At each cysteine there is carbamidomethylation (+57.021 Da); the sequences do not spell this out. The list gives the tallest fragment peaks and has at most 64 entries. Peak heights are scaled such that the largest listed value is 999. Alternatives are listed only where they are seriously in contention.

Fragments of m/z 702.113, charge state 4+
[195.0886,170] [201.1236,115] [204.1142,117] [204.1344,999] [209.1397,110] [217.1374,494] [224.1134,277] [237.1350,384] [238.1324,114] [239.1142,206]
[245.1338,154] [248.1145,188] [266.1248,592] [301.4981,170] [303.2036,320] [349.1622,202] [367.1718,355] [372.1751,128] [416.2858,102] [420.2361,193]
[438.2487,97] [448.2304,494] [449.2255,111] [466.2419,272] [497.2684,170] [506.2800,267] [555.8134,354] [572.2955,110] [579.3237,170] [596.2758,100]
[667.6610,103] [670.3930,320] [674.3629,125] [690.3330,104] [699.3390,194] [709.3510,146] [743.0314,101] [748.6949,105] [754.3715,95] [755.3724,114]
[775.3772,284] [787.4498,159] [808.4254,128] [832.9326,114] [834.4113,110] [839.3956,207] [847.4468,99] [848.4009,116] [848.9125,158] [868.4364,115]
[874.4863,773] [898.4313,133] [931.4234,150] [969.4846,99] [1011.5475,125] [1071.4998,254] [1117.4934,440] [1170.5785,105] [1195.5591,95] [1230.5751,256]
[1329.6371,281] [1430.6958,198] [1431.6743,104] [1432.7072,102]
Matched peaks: 204.13 y2 +GK, 303.20 y3 +V, 416.29 y4 +L, 674.36 y6 +EE, 787.45 y7 +L, 874.49 y8 +S, 1011.55 y9 +H, 506.28 y9(2+), 555.81 y10(2+) +V, 868.44 y16(2+), 743.03 y20(3+), 1170.58 y21(2+) +I, 847.45 y23(3+) +TV, 266.12 b3 +AGH, 367.17 b4 +T, 466.24 b5 +V, 579.32 b6 +I, 755.37 b14(2+), 848.40 b16(2+) +AD, 754.37 b21(3+), 1195.56 b22(2+) +E, 497.27 y9-H2O(2+), 248.11 b3-H2O, 349.16 b4-H2O, 448.23 b5-H2O, 690.33 b13-NH3(2+), 839.40 b16-H2O(2+), 238.13 a3, 438.25 a5, 195.09 internal GH, 201.12 internal TV, 209.14 internal VH-CO, 237.14 internal VH, 239.11 internal HT, 372.18 internal LEE
Peptide: AGHTVIGYDRNPDLADVHSLEELVGK
Confidence: 0.99
Molecular formula: C122H193N35O41
Monoisotopic mass: 2804.4093 Da
Explained intensity: 60%
Bond coverage: 15 of 25
Precursor neutral mass: 2804.423 Da

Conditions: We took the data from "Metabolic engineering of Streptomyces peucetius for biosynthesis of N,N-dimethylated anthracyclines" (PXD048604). The sample derives from Streptomyces peucetius subsp. caesius. Proteins were proteolysed with trypsin. The mass spectrometer used was Q Exactive HF, with HCD as the fragmentation method.